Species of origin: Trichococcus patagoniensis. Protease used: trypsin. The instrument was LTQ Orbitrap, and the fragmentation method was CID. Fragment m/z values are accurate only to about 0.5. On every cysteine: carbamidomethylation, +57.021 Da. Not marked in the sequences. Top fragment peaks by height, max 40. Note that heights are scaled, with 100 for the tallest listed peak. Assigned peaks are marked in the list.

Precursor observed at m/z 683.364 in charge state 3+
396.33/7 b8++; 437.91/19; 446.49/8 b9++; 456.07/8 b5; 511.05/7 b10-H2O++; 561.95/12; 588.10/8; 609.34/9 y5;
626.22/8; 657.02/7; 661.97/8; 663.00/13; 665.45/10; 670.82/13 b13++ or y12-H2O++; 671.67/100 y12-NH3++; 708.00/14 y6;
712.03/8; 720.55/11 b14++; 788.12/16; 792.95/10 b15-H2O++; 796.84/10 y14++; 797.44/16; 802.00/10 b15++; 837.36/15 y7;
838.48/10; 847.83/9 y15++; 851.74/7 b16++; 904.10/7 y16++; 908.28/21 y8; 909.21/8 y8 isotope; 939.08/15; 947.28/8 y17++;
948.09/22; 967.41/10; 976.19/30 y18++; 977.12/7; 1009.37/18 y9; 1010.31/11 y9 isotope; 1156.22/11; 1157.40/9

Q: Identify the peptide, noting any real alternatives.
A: PGSITPHTTFTAEVYVLSK 99%